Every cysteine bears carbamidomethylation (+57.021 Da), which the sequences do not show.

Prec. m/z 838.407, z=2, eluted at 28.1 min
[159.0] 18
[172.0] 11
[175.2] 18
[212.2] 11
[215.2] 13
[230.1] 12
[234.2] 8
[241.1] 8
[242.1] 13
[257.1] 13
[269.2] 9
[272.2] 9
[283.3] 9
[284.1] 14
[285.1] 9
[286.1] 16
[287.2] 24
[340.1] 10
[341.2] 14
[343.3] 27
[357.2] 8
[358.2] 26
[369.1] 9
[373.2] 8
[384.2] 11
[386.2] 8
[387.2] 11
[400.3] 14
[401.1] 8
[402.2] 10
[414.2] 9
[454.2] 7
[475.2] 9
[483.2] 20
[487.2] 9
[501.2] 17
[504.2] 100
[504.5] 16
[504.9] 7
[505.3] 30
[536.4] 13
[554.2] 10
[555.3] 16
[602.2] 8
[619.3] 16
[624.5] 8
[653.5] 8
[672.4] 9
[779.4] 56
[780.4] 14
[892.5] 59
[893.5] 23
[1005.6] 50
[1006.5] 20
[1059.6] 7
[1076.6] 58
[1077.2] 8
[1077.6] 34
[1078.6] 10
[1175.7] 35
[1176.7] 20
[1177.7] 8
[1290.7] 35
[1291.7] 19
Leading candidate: TGAGVDVALICDGSGAGR
P(correct): 99%
Mods: only the fixed ones | Chemical formula: C67H114N22O26S | Calculated mass: 1674.7995 Da | Intensity explained: 66% | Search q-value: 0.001 | Source protein: Thylakoid membrane protein (CHLRE_16g665250v5, A8JF87) | Species: Chlamydomonas reinhardtii | Measured neutral mass: 1674.799 Da
Assignments:
[159.0] 18 = b2
[172.0] 11 = ?
[175.2] 18 = y1
[212.2] 11 = b3-H2O
[215.2] 13 = y2-NH3
[230.1] 12 = b3
[234.2] 8 = ?
[241.1] 8 = ?
[242.1] 13 = ?
[257.1] 13 = ?
[269.2] 9 = b4-H2O
[272.2] 9 = ?
[283.3] 9 = ?
[284.1] 14 = ?
[285.1] 9 = ?
[286.1] 16 = y3-NH3
[287.2] 24 = b4
[340.1] 10 = ?
[341.2] 14 = ?
[343.3] 27 = y4-NH3
[357.2] 8 = ?
[358.2] 26 = a5
[369.1] 9 = ?
[373.2] 8 = ?
[384.2] 11 = ?
[386.2] 8 = b5
[387.2] 11 = ?
[400.3] 14 = ?
[401.1] 8 = ?
[402.2] 10 = ?
[414.2] 9 = ?
[454.2] 7 = ?
[475.2] 9 = ?
[483.2] 20 = b6-H2O
[487.2] 9 = y6-NH3
[501.2] 17 = b6
[504.2] 100 = y6
[504.5] 16 = ?
[504.9] 7 = ?
[505.3] 30 = ?
[536.4] 13 = ?
[554.2] 10 = ?
[555.3] 16 = ?
[602.2] 8 = y7-NH3
[619.3] 16 = y7
[624.5] 8 = ?
[653.5] 8 = b8-H2O
[672.4] 9 = ?
[779.4] 56 = y8
[780.4] 14 = y8 13C
[892.5] 59 = y9
[893.5] 23 = y9 13C
[1005.6] 50 = y10
[1006.5] 20 = y10 13C
[1059.6] 7 = y11-NH3
[1076.6] 58 = y11
[1077.2] 8 = ?
[1077.6] 34 = ?
[1078.6] 10 = ?
[1175.7] 35 = y12
[1176.7] 20 = y12 13C
[1177.7] 8 = ?
[1290.7] 35 = y13
[1291.7] 19 = y13 13C

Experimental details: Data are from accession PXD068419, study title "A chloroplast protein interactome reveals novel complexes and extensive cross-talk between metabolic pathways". This one is from Chlamydomonas reinhardtii. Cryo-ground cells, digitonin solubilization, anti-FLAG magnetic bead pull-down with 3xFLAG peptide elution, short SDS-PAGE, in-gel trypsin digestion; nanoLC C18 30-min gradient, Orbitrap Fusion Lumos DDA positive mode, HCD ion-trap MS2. The sample: material: cells; genotype: expressing Venus-3xFLAG-tagged chloroplast protein; treatment: anti-FLAG affinity purification; medium: TP medium, air bubbling, 150 umol photons m-2 s-1 light; extract: FLAG pull-down eluate, in-gel tryptic digest. Digestion of the proteins employed trypsin. Spectra from Orbitrap Fusion Lumos. MS2 resolution: low (0.5 m/z tolerance).